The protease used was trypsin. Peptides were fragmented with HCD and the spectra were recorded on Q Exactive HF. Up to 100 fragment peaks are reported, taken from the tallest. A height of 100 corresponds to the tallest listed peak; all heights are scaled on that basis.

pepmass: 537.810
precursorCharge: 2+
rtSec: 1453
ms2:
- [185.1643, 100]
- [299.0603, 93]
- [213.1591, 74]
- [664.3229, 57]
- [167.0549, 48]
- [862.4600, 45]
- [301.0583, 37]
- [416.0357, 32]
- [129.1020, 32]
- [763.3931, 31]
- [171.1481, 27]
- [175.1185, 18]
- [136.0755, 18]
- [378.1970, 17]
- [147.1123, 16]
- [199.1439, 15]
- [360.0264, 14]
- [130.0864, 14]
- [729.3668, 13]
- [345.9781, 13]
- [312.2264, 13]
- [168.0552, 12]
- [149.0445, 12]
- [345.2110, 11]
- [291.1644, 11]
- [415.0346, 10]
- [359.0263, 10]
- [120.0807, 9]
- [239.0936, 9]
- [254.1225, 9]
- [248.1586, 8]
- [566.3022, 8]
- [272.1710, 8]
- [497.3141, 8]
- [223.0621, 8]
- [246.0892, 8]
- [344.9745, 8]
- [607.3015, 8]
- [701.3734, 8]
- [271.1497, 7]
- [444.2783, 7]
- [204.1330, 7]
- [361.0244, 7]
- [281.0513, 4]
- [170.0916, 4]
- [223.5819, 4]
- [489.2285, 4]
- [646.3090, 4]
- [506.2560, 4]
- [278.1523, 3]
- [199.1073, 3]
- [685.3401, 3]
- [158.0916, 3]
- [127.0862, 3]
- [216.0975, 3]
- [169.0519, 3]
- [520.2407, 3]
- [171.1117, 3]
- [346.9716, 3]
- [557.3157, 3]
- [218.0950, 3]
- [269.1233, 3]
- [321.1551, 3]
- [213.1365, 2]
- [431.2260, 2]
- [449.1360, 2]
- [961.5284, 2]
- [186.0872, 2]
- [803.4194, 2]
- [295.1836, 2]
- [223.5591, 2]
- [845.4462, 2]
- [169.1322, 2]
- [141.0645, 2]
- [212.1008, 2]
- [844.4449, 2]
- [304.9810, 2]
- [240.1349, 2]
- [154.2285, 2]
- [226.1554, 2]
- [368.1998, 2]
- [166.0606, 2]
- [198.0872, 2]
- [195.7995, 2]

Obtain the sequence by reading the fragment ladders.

Taking the precursor at m/z 537.810 with its charge of 2+, we get a neutral mass of 1073.605 Da.

We read the y series from the C-terminus, starting from water plus a proton (19.018):
y1 147.1123: +128.0945 = K
y2 204.1330: +57.0207 = G
y3 291.1644: +87.0314 = S
y4 378.1970: +87.0326 = S
y5 506.2560: +128.0590 = Q
y6 607.3015: +101.0455 = T
y7 664.3229: +57.0214 = G
y8 763.3931: +99.0702 = V
y9 862.4600: +99.0669 = V
y10 961.5284: +99.0684 = V
Mass difference, last y ion to MH+: 113.08 = L/I

Series: b; read from: N-terminus; start: a proton (1.007):
b2 213.1591: +212.1518 = possibly L/I + V
b3 312.2264: +99.0673 = V

The peptide in the match is IVVVGTQSSGK, at 1073.608 Da by calculation. Caveat: nothing in these steps tells L from I.

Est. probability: 0.99
Fragment matches:
y1 +K	147.1123
y2 +G	204.1330
y3 +S	291.1644
y4 +S	378.1970
y5 +Q	506.2560
y6 +T	607.3015
y7 +G	664.3229
y8 +V	763.3931
y9 +V	862.4600
y10 +V	961.5284
b2 +IV	213.1591
b3 +V	312.2264
y1-H2O	129.1020
y1-NH3	130.0864
y5-NH3	489.2285
y7-H2O	646.3090
y9-H2O	844.4449
a2	185.1643
y9-H2O M+1	845.4462